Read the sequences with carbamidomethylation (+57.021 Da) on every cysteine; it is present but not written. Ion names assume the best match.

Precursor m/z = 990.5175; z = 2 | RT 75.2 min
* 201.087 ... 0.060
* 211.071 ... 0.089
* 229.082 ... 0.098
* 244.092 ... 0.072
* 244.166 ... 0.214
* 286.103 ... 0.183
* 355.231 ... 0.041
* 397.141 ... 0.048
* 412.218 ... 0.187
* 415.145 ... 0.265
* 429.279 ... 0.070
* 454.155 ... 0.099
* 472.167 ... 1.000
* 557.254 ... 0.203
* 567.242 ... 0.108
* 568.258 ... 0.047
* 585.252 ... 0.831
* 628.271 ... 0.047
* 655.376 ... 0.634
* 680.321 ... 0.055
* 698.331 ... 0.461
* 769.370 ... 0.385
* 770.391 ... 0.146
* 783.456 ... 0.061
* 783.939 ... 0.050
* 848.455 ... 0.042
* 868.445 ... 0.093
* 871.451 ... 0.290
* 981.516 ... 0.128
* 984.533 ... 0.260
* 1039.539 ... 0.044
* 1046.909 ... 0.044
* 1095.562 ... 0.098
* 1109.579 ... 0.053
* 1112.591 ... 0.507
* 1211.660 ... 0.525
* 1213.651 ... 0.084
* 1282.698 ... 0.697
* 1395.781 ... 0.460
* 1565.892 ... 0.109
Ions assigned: {"244.17": "y2", "429.28": "y4", "655.38": "y6", "871.45": "y8", "984.53": "y9", "1112.59": "y10", "1211.66": "y11", "1282.70": "y12", "1395.78": "y13", "1565.89": "y15", "783.46": "y15^2", "229.08": "b2", "286.10": "b3", "415.15": "b4", "472.17": "b5", "585.25": "b6", "698.33": "b7", "769.37": "b8", "868.45": "b9", "1109.58": "b11", "355.23": "y3-NH3", "1095.56": "y10-NH3", "211.07": "b2-H2O", "454.16": "b5-H2O", "567.24": "b6-H2O", "680.32": "b7-H2O", "201.09": "a2", "557.25": "a6", "981.52": "prec-H2O^2", "244.09": "int(GEG)", "412.22": "int(PEGK)"}
Peptide: (ac)-DAGEGLLAVQITDPEGKPK
Assignment confidence: 99%
Theoretical neutral mass: 1979.0211 Da; Explained intensity: 94%; Bond coverage: 13 of 18; Species: Homo sapiens; Neutral mass: 1979.020 Da; Order taken from the database: D1-A2, T12-D13, P14-E15, G16-K17, P18-K19

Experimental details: The sample is from Homo sapiens. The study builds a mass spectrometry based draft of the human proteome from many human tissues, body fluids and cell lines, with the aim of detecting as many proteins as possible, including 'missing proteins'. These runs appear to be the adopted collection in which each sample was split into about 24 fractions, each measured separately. The peptides come from proteins digested with trypsin. How were the ions fragmented? By HCD.